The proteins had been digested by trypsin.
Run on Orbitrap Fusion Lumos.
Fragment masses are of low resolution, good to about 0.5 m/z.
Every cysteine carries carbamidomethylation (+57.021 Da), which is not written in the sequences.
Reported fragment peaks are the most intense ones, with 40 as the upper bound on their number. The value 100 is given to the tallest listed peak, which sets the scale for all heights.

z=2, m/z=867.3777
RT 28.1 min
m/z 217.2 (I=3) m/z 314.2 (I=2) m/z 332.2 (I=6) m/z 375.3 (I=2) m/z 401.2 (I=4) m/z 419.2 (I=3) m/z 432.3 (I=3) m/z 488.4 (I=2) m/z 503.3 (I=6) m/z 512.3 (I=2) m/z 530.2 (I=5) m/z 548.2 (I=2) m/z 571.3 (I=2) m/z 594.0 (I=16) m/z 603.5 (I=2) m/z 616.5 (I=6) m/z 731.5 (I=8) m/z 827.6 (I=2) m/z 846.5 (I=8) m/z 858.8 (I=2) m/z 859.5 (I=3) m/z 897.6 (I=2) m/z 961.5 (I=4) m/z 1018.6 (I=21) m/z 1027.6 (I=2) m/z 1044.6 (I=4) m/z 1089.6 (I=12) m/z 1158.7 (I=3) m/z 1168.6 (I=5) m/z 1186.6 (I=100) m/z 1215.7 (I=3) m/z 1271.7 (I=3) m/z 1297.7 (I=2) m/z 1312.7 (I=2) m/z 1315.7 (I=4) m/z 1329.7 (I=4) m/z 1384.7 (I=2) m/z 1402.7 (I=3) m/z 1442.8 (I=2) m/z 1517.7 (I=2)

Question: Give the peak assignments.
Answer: y12 = 1186.6, y10 = 1018.6, y12^2 = 594.0, y11 = 1089.6, y7 = 731.5, y8 = 846.5, y6 = 616.5, b3 = 332.2, y5 = 503.3, y12-H2O = 1168.6, b5-H2O = 530.2, y9 = 961.5, y13 = 1315.7, b4-H2O = 401.2, y14 = 1402.7, y4 = 432.3, b2 = 217.2, b4 = 419.2, y14-H2O = 1384.7, b3-H2O = 314.2, b5 = 548.2, y13-H2O = 1297.7, y15 = 1517.7, y3 = 375.3

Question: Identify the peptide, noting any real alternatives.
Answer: TDDSEPAGDDDIAGLSR, confident

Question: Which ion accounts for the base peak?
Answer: m/z 1186.6 is y12: the last 12 residues (PAGDDDIAGLSR), charge 1+.